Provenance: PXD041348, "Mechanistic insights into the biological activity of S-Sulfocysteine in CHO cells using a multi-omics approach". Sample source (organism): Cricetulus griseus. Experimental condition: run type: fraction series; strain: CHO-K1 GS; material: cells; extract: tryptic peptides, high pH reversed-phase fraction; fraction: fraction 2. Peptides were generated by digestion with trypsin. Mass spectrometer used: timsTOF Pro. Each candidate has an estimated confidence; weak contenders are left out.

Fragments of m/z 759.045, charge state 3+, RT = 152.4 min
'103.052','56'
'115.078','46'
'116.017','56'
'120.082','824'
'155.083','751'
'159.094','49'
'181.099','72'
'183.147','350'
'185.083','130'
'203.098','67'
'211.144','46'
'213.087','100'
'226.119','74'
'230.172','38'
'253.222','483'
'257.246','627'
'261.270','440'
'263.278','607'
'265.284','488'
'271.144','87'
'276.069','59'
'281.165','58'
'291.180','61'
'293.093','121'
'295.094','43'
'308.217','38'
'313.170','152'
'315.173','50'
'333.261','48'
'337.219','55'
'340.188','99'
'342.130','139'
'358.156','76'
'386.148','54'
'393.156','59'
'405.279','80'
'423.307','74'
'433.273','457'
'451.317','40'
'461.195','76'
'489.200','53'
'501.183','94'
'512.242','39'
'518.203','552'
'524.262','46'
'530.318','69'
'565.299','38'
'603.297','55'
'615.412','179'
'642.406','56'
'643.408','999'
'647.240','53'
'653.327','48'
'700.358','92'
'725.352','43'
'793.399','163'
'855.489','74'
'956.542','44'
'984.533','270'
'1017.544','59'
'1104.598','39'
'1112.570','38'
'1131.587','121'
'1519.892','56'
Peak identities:
- y2 +C[Carbamidomethyl]N, 293.093
- y5 +PGA, 518.203
- y6 +E, 647.240
- b1 +[TMTpro]-Q, 433.273
- b2 +P, 530.318
- b3 +L, 643.408
- b5 +PD, 855.489
- b6 +E, 984.533
- b7 +F, 1131.587
- y2-NH3, 276.069
- y5-NH3, 501.183
- a1, 405.279
- a3, 615.412
- a6, 956.542
- internal-PGA, 226.119
- internal-PLE, 340.188
- internal-PDE, 342.130
- internal-PGAC[Carbamidomethyl], 386.148
- internal-PDEF, 489.200
- internal-PLEPGA, 565.299
- immonium F, 120.082
Best candidate: [TMTpro]-QPLPDEFLSSPLEPGAC[Carbamidomethyl]N (confidence 0.99)
Chemical formula: C94[13C]7H156N22[15N]2O33S; Theoretical neutral mass: 2274.1163 Da; Backbone bonds with an ion: 9 of 17; Precursor neutral mass: 2274.113 Da; Cleavage: one end was not made by the enzyme; Order taken from the database: P4-D5, L8-L12, P14-A16, C17-N18